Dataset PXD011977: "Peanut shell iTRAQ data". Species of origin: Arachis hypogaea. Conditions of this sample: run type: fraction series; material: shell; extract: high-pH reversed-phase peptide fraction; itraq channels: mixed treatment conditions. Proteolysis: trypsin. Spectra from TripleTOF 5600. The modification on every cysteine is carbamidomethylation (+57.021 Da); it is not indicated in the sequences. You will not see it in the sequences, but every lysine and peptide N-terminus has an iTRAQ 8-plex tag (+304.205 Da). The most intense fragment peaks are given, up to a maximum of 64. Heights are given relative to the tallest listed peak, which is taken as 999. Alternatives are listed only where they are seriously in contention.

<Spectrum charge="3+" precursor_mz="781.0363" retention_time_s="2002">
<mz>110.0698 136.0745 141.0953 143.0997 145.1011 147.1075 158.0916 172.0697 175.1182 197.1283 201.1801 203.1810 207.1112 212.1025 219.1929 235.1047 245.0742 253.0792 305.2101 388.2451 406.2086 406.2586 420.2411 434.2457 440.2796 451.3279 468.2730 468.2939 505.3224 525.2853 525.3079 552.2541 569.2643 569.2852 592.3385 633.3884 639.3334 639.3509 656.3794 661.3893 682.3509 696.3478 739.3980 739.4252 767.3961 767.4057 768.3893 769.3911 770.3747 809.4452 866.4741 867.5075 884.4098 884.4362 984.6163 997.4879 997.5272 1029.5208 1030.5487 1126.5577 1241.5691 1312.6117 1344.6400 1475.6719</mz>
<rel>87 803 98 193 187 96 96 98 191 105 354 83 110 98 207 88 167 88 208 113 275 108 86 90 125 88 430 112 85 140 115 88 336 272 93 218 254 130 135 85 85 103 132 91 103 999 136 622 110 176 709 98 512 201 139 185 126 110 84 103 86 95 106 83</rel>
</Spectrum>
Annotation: 175.1182 y1+, 406.2086 y4+, 569.2643 y5+, 682.3509 y6+, 769.3911 y7+, 884.4098 y8+, 997.4879 y9+, 1126.5577 y10+, 1241.5691 y11+, 1312.6117 y12+, 1475.6719 y13+, 468.2730 b1+, 525.3079 b2+, 639.3334 b3+, 767.3961 b4+, 866.4741 b5+, 1029.5208 b6+, 1344.6400 b9+, 158.0916 y1-NH3+, 440.2796 a1+, 136.0745 imm Y, 305.2101 whole tag
Possible sequences:
  YGNQVYADELDSLYGSSR | near certain, 99%
Molecular formula: C95[13C]7H153N26[15N]O36
Calculated mass: 2340.1177 Da
Mass error: -13.1 ppm
Explained intensity: 47%
Backbone bonds with an ion: 15 of 17
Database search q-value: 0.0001
Protein: Glutamyl-tRNA(Gln) amidotransferase subunit A, chloroplastic/mitochondrial (GATA, A0A445EUX0)
Location: 382-399
Organism: Arachis hypogaea
Measured neutral mass: 2340.087 Da
Residues the ladder does not order: G15-S17